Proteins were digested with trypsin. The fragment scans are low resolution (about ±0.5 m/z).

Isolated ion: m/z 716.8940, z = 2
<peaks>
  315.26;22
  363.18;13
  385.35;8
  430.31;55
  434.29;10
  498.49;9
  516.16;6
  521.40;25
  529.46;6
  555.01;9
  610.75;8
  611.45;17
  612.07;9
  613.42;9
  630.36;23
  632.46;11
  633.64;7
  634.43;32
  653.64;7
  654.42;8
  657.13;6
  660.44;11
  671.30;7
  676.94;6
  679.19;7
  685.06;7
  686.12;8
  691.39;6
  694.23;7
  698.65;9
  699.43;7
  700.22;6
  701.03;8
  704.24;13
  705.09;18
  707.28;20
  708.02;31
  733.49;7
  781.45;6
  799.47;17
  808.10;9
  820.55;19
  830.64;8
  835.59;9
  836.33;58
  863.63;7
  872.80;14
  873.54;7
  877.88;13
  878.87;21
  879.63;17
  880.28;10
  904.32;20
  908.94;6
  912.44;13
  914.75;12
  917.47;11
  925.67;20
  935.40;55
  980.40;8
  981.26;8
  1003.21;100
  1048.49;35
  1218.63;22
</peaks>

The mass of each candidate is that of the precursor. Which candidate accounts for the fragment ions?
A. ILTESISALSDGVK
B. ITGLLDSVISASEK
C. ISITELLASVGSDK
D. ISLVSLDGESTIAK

It is B, ITGLLDSVISASEK.

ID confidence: fairly confident
Ions assigned:
y3+ 363.18
y4+ 434.29
y5+ 521.40
y6+ 634.43
y7+ 733.49
y8+ 820.55
y9+ 935.40
y10+ 1048.49
y12+ 1218.63
y13++ 660.44
b4+ 385.35
b5+ 498.49
b6+ 613.42
b8+ 799.47
b9+ 912.44
y9-H2O+ 917.47
b8-H2O+ 781.45
precursor-H2O++ 708.02